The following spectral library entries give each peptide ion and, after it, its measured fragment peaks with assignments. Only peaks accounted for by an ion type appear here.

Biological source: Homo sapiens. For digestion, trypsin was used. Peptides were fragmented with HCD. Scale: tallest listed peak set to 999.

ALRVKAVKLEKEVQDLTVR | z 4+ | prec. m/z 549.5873
738.495[489] <b7>
731.403[717] <y6>
729.420[273] <y12^2>
674.932[230] <b12-H2O^2 iso1>
674.426[227] <b12-H2O^2>
665.376[295] <y11^2>
639.431[311] <b6>
603.347[999] <y5>
585.337[942] <y5-H2O>
568.394[402] <b5>
545.583[306] <precursor-NH3^4 iso1>
545.331[458] <precursor-NH3^4>
544.311[214] <y9^2>
489.319[275] <b13^3 iso1>
488.980[212] <b13^3>
488.323[508] <y4>
433.802[336] <b8^2>
375.237[568] <y3>
311.214[202] <b6-H2O^2>
175.119[642] <y1>
Certainty: very high, 99%

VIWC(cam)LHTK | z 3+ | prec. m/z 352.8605
844.412[180] <y6>
658.337[390] <y5>
640.324[93] <y5-H2O>
498.306[49] <y4>
411.181[142] <internal-C(cam)LH>
385.221[182] <y3>
367.207[48] <y3-H2O>
300.172[31] <internal-IW>
272.176[86] <internal-IW-CO>
251.150[159] <internal-LH>
248.161[151] <y2>
239.114[132] <internal-HT>
230.151[32] <y2-H2O>
213.160[136] <b2>
185.165[999] <a2>
159.092[890] <Imm-W>
147.113[177] <y1>
130.087[112] <y1-NH3>
129.103[237] <y1-H2O>
110.072[329] <Imm-H>
Certainty: very high, 99%

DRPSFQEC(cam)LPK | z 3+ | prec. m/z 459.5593
757.358[89] <y6-NH3>
646.322[96] <y5>
603.287[133] <b5>
575.294[147] <a5>
517.281[69] <y4>
456.220[329] <b4>
438.211[138] <b4-H2O>
428.223[76] <a4>
290.080[70] <internal-EC(cam)>
272.136[150] <b2>
255.109[169] <b2-NH3>
244.166[513] <y2>
226.155[98] <y2-H2O>
147.113[157] <y1>
133.043[83] <Imm-C(cam)>
130.087[89] <y1-NH3>
129.102[251] <y1-H2O>
120.081[999] <Imm-F>
102.055[84] <Imm-E>
101.071[147] <Imm-Q>
Certainty: very high, 99%

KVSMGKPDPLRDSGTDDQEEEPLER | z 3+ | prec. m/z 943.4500
1504.637[47] <y13>
1351.123[71] <y24^2 iso1>
1350.617[36] <y24^2>
1301.089[201] <y23^2>
1257.571[65] <y22^2>
1192.052[137] <y21^2>
1163.542[42] <y20^2>
1158.018[41] <b21^2>
1144.509[145] <y9>
1099.493[461] <y19^2>
1090.984[40] <y19-NH3^2>
1029.481[156] <y8>
993.454[999] <y17^2>
984.946[73] <y17-NH3^2>
984.448[40] <y17-H2O^2>
937.778[139] <precursor-NH3^3>
937.446[51] <precursor-H2O^3>
900.432[87] <b17^2>
867.727[87] <y23^3>
843.436[315] <b8>
842.918[50] <b16^2>
772.381[51] <y6>
662.855[35] <b12^2>
643.340[68] <y5>
631.358[182] <b6>
514.297[139] <y4>
503.262[42] <b5>
446.243[40] <b4>
228.171[31] <b2>
186.124[122] <internal-GK>
175.119[94] <y1>
Certainty: very high, 99%

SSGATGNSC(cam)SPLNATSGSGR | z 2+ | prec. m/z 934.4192
1565.704[69] <y16>
1464.652[347] <y15>
1407.642[228] <y14>
1293.589[479] <y13>
1206.566[340] <y12>
1046.527[480] <y11>
959.494[999] <y10>
925.909[176] <precursor-NH3^2>
925.408[74] <precursor-H2O^2>
847.383[78] <y18^2>
749.355[360] <y8>
644.263[75] <b8-H2O>
635.312[396] <y7>
564.277[264] <y6>
557.230[62] <b7-H2O>
463.227[361] <y5>
386.167[188] <b5-H2O>
376.195[231] <y4>
303.131[87] <b4>
232.141[51] <y2>
232.094[57] <b3>
214.083[60] <b3-H2O>
175.119[90] <y1>
Certainty: very high, 99%